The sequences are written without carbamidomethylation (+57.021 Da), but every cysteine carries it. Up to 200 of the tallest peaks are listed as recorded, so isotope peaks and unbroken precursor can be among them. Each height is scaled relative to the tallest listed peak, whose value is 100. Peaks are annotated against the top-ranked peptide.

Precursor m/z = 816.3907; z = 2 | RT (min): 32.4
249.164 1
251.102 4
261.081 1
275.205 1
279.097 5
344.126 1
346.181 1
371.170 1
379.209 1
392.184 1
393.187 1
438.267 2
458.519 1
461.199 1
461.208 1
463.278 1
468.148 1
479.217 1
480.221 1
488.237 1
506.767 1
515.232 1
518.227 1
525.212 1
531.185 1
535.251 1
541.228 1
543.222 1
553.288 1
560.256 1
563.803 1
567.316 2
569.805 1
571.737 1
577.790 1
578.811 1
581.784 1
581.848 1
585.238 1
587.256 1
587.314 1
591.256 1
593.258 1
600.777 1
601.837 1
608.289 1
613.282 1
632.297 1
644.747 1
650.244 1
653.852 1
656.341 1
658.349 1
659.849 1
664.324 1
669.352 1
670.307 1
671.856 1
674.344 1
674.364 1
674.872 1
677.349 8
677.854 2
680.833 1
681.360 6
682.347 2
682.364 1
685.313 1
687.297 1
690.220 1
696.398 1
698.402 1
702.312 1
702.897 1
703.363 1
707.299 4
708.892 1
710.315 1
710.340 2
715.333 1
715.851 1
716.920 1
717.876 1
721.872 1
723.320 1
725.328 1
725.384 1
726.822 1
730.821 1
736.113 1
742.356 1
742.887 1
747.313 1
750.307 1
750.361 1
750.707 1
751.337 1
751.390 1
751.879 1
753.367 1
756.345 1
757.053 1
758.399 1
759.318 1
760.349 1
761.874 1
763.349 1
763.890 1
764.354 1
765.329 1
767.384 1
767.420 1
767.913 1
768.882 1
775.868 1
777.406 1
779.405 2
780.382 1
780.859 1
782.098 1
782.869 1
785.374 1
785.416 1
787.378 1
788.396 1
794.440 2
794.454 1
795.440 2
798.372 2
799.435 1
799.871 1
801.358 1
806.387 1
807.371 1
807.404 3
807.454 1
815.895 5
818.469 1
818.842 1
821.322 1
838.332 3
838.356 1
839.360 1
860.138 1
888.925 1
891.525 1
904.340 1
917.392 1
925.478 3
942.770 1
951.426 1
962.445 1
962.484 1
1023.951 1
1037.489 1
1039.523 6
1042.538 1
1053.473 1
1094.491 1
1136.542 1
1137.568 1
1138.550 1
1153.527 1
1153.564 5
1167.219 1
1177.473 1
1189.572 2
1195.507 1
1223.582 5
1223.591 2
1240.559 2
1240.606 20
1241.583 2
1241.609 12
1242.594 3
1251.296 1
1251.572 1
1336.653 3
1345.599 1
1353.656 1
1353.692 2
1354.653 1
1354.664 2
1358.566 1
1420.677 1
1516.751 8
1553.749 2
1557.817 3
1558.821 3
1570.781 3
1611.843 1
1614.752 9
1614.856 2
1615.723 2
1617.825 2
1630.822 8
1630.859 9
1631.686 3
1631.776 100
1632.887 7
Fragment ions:
275.205 → y2 +KK
438.267 → y3 +Y
567.316 → y4 +E
681.360 → y5 +N
794.440 → y6 +I
925.478 → y7 +M
1039.523 → y8 +N
1153.564 → y9 +N
1240.606 → y10 +S
1353.692 → y11 +I
677.349 → y11 2+
1516.751 → y12 +Y
279.097 → b2 +DY
392.184 → b3 +I
479.217 → b4 +S
593.258 → b5 +N
707.299 → b6 +N
838.332 → b7 +M
951.426 → b8 +I
664.324 → y5-NH3
777.406 → y6-NH3
1136.542 → y9-NH3
1223.582 → y10-NH3
1336.653 → y11-NH3
750.361 → y12-NH3 2+
461.199 → b4-H2O
821.322 → b7-NH3
1177.473 → b10-NH3
251.102 → a2
807.371 → p-H2O 2+
1631.776 → p
535.251 → int(NEYK)
480.221 → b4 13C
677.854 → y11 2+ 13C
682.364 → y5 13C
1241.609 → y10 13C
Proposed sequence: DYISNNMINEYKK (confident, 99%)
Modified residues: none; Formula: C71H110N18O24S; Calculated monoisotopic mass: 1630.7661 Da; Precursor error: +0.5 ppm; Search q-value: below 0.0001; Protein match: T9SS C-terminal target domain-containing protein (D1632_13320, A0A3M7L755); Species: Chryseobacterium nematophagum; Neutral mass: 1630.767 Da; Order not shown by the fragments: none

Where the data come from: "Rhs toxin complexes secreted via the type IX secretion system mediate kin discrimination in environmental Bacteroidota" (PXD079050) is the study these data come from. Derived from Chryseobacterium nematophagum. Recorded for this sample: material: culture supernatant (secreted proteins); genotype: wild type; time: overnight culture; extract: TCA precipitation. The protein sample was treated with trypsin for digestion. Data were collected on timsTOF HT.